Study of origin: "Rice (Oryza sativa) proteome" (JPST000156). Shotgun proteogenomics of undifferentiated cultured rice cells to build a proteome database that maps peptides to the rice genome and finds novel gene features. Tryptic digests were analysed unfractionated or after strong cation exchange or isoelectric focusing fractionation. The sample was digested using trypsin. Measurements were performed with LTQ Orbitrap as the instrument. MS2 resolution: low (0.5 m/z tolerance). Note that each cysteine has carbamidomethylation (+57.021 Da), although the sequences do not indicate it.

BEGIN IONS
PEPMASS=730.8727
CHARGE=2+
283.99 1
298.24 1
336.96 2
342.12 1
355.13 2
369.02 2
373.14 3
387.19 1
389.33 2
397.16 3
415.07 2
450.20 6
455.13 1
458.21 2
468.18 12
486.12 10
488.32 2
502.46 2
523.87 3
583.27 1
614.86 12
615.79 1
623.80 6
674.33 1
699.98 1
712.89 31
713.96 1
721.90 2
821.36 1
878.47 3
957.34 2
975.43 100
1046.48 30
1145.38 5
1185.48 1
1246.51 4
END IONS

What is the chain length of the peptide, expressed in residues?
The peptide is 14 residues long.

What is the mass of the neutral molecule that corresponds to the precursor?
1459.731 Da. Working: subtract the proton mass 1.00728 from the m/z, then multiply by 2.

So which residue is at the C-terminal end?
Lysine, i.e. K.

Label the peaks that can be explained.
b(4)-H2O 397.16, b(5)-H2O 468.18, b(5) 486.12, y(10)^2 523.87, y(12)-H2O^2 614.86, y(12)^2 623.80, y(8) 878.47, y(9) 975.43, y(10) 1046.48, y(11) 1145.38, y(12) 1246.51

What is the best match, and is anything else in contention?
- ITTVAPGTDESIEK (firm, 99%)